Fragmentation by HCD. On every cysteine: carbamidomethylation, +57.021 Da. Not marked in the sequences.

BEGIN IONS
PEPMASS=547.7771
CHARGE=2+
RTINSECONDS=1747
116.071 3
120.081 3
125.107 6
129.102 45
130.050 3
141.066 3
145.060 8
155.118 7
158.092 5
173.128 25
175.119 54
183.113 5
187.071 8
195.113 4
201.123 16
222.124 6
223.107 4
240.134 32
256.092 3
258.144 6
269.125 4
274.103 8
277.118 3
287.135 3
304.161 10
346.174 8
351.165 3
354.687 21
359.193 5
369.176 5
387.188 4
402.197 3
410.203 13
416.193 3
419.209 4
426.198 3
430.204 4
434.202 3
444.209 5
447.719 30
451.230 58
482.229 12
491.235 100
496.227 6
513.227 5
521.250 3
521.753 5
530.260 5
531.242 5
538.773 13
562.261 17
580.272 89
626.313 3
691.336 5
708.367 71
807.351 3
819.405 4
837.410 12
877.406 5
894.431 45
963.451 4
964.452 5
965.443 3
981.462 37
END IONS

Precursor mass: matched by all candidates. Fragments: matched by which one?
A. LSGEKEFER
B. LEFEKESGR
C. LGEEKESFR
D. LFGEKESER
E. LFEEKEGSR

LSGEKEFER (A). Match counts for b and y ions: 15 for A, 3 for B, 4 for C, 4 for D and 3 for E.

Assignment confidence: very high, 99%
Fragment assignments: 120.081 [imm(F)], 145.060 [internal SG], 158.092 [y1-NH3+], 173.128 [a2+], 175.119 [y1+], 183.113 [b2-H2O+], 187.071 [internal GE], 201.123 [b2+], 240.134 [b3-H2O+], 256.092 [internal SGE-H2O], 258.144 [b3+], 274.103 [internal SGE], 277.118 [internal EF], 287.135 [y2-NH3+], 304.161 [y2+], 346.174 [y5-NH3++], 354.687 [y5++], 359.193 [a4+], 369.176 [b4-H2O+], 387.188 [b4+], 402.197 [internal SGEK], 410.203 [y6-H2O++], 419.209 [y6++], 434.202 [y3-NH3+], 444.209 [internal GEKE], 447.719 [y7++], 451.230 [y3+], 482.229 [y8-H2O++], 491.235 [y8++], 538.773 [parent-H2O++], 562.261 [y4-H2O+], 580.272 [y4+], 626.313 [b6-H2O+], 691.336 [y5-NH3+], 708.367 [y5+], 819.405 [y6-H2O+], 837.410 [y6+], 877.406 [y7-NH3+], 894.431 [y7+], 963.451 [y8-H2O+], 981.462 [y8+]